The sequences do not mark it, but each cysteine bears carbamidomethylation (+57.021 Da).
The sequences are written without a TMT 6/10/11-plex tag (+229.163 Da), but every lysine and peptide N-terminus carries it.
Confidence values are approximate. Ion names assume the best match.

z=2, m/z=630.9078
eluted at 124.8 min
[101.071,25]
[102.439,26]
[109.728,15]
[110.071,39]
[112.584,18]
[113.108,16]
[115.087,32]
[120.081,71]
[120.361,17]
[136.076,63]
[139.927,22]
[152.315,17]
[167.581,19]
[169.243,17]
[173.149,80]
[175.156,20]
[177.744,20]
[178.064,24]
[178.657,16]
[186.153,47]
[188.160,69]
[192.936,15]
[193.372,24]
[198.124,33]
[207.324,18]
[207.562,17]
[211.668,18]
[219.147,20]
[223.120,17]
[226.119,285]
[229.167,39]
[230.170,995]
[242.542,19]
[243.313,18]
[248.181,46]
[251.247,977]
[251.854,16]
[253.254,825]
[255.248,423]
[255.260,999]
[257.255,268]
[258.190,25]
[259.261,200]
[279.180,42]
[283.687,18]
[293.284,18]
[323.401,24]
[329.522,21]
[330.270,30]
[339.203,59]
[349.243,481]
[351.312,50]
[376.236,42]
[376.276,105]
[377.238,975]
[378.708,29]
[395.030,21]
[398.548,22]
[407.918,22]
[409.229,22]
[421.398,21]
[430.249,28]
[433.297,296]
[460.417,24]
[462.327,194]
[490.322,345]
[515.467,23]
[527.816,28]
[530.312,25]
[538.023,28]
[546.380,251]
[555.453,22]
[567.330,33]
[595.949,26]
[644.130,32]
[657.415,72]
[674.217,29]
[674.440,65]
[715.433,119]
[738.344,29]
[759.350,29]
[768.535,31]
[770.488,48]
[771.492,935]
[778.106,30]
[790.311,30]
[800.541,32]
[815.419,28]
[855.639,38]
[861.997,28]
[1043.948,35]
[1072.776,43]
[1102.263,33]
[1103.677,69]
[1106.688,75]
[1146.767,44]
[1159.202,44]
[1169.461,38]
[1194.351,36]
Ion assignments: 376.276 = y1 +K, 433.297 = y2 +G, 546.380 = y3 +I, 674.440 = y4 +Q, 771.492 = y5 +P, 377.238 = b1 +F, 490.322 = b2 +I, 715.433 = b4 +PQ, 657.415 = y4-NH3, 349.243 = a1, 462.327 = a2, 339.203 = IPQ internal, 101.071 = immonium Q, 120.081 = immonium F, 230.170 = tag ion
Candidate peptides:
1. FIPQIGK, 98%
Explained intensity: 44%; Precursor neutral mass: 1259.801 Da; Residues the ladder does not order: none

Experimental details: Sample origin: Mytilus galloprovincialis. Mediterranean mussels were challenged with waterborne Vibrio splendidus for 24 hours and hemolymph proteomes were compared with unchallenged controls. Hemocytes and serum were analysed separately, each as a TMT 10-plex of 5 control and 5 infected pools, fractionated into 8 high-pH fractions. Sample conditions: run type: fraction series; material: hemocytes; tmt mix: 5 control and 5 Vibrio splendidus infected pools; fraction: high pH fraction 8. Digestion of the proteins employed trypsin. The experiment used LTQ Orbitrap Elite as its mass spectrometer.